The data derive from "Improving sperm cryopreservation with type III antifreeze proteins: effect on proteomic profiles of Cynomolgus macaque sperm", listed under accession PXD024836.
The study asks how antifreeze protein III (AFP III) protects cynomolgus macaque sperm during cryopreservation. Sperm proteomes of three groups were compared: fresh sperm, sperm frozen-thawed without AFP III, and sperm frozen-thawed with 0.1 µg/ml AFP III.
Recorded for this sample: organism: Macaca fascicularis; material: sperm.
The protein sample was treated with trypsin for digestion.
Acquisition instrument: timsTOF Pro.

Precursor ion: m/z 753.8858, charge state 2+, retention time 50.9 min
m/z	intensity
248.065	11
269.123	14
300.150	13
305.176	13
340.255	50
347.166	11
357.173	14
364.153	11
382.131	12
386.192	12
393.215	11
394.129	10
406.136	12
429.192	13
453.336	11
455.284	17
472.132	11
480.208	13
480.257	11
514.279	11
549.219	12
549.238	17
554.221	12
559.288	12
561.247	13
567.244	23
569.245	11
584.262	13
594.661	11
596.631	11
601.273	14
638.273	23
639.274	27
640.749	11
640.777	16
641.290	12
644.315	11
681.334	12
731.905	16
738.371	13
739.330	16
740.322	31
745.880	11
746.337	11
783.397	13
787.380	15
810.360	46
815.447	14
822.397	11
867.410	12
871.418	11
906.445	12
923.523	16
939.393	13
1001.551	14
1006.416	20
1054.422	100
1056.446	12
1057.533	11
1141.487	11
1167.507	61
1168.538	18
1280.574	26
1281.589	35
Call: IILLDEATASMDSK
ID confidence: 0.99
Modifications: none
Chemical formula: C64H111N15O24S
Calculated mass: 1505.7647 Da
Backbone bonds with an ion: 9 of 13
Neutral mass: 1505.757 Da
Order not fixed by the main ion series: M11-K14
Marked peaks: 340.255: b3, 429.192: int LDEA, 453.336: b4, 455.284: int ILLD, 480.208: y4, 549.238: y5-H2O, 567.244: y5, 584.262: y11²⁺, 638.273: y6, 739.330: y7, 810.360: y8, 939.393: y9, 1054.422: y10, 1167.507: y11, 1280.574: y12